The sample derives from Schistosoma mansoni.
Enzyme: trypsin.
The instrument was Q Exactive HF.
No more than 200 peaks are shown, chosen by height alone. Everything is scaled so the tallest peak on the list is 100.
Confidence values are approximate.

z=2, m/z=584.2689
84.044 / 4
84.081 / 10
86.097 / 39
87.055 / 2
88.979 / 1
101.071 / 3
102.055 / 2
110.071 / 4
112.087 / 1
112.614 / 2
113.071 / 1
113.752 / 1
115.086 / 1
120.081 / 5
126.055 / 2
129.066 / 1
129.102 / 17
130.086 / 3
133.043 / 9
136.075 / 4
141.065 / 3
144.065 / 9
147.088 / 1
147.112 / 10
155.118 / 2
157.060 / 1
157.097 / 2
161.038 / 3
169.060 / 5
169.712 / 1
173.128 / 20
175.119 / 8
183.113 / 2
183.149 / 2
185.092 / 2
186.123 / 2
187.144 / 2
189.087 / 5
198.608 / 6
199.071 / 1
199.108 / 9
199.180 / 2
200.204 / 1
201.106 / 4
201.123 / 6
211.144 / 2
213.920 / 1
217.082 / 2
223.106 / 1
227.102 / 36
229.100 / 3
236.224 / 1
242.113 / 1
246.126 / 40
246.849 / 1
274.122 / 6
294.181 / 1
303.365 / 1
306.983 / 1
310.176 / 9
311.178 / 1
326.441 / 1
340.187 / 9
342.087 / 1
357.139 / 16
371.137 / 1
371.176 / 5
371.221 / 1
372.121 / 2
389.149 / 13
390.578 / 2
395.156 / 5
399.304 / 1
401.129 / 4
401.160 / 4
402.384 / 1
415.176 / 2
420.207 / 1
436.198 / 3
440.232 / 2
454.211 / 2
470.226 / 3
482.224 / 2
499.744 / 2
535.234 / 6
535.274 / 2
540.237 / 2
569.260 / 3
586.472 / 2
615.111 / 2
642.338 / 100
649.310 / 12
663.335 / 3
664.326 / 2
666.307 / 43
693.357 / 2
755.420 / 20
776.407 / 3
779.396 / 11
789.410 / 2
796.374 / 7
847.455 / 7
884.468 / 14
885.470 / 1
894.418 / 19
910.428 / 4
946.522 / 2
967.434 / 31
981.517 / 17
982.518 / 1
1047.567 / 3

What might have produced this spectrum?
C(cam)IDLPSGDYK (confidence 0.99)

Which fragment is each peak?
84.081 (imm(K-NH3)) | 86.097 (imm(L/I)) | 129.102 (y1-H2O) | 130.086 (y1-NH3) | 133.043 (a1) | 136.075 (imm(Y)) | 147.112 (y1) | 242.113 (PSG internal) | 246.126 (a2) | 274.122 (b2) | 310.176 (y2) | 311.178 (y2 isotope) | 357.139 (PSGD internal) | 371.137 (b3-H2O) | 389.149 (b3) | 482.224 (y4) | 569.260 (y5) | 666.307 (y6) | 779.396 (y7) | 894.418 (y8)
Probably mixed in: DTTGDTITVALKDGSEK (3+), giving 217.082 (b2) | 420.207 (y4) | 535.234 (y5) | 847.455 (y8) | 946.522 (y9) | 1047.567 (y10)